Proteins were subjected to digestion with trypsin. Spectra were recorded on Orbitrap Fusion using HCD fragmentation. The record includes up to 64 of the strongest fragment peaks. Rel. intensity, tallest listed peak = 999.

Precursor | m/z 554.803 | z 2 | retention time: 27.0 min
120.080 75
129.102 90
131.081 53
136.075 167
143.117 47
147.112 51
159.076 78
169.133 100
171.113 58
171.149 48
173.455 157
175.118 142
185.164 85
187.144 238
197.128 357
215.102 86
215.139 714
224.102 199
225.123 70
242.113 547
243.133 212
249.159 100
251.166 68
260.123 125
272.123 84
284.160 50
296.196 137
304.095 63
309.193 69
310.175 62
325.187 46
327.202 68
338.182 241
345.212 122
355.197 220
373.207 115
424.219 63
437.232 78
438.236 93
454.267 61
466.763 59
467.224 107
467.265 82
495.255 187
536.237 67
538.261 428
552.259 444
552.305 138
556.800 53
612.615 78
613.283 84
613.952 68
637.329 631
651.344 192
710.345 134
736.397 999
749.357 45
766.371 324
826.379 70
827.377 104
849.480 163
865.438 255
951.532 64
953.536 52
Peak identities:
131.081 → a2
136.075 → imm. Y
143.117 → internal VA-CO
159.076 → b2
171.113 → internal VA
175.118 → y1
187.144 → internal TI-CO
197.128 → internal TI-H2O
215.139 → internal TI
242.113 → b3-H2O
260.123 → b3
338.182 → y2
345.212 → a4
355.197 → b4-H2O
373.207 → b4
454.267 → b5-H2O
466.763 → y8-H2O²⁺
467.224 → y3
538.261 → y4
637.329 → y5
736.397 → y6
849.480 → y7
Rank 1: ASTIVVAEYR
Probability correct: 99%
Alternative assignments: none in contention
PTMs: none
Calculated mass: 1107.5924 Da
Backbone bonds with an ion: 8 of 9
Observed mass: 1107.591 Da
Order not shown by the fragments: A1-S2
Further peaks fit a co-eluting peptide: EIVDGVANYK (2+), giving y1 147.112, b2 243.133, y2 310.175, y3 424.219, y4 495.255, y6 651.344, y7 766.371, y8 865.438